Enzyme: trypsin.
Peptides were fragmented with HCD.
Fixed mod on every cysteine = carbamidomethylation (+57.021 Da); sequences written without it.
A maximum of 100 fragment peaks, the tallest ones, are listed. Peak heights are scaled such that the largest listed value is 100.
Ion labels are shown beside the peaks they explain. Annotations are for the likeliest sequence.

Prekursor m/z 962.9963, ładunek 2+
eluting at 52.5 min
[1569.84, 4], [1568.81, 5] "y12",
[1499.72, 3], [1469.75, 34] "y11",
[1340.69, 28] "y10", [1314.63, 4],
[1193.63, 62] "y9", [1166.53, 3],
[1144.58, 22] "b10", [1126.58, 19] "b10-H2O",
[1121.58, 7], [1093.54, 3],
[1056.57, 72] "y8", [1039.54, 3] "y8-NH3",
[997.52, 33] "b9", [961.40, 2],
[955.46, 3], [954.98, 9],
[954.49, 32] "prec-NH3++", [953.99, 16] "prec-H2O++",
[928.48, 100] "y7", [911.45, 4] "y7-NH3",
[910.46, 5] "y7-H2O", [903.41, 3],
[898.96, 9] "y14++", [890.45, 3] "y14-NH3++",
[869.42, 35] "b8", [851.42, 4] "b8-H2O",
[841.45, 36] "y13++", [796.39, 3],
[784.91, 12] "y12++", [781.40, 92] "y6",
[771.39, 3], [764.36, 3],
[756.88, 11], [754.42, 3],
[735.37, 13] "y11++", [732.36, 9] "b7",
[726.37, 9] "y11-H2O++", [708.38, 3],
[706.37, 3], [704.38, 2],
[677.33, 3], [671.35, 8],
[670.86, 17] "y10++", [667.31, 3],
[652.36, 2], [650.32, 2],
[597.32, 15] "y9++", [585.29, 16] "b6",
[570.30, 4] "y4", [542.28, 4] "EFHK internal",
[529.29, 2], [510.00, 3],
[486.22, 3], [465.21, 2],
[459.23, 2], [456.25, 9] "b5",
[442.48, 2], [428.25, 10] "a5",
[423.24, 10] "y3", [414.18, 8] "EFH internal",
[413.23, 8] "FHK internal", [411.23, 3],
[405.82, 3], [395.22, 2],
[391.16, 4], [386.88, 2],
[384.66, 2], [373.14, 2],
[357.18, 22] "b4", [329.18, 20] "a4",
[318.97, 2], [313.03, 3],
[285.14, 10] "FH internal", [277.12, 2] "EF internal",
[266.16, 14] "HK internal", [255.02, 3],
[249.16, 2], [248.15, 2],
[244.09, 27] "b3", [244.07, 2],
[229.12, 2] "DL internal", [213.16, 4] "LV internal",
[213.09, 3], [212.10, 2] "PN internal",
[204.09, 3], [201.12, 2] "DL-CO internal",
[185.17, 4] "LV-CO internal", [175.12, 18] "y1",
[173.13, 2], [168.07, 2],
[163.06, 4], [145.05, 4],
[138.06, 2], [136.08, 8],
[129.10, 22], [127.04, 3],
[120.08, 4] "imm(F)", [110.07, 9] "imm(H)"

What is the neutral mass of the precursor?
1923.978 Da, the result of (m/z minus 1.00728) times 2.

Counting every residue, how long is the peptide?
It contains 16 residues.

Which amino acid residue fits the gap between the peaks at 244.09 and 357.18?
It works out to 113.09, which fits leucine or isoleucine (L/I) (residue mass 113.08).

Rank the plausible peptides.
{"AGDLVEFHKFPNFTFR": "99%"}

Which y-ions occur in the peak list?
y1, y3, y4, y6, y7, y8, y9, y10, y11, y12, y13 and y14.

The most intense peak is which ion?
m/z 928.48 is due to y7, that is, the last 7 residues (FPNFTFR), charge 1+.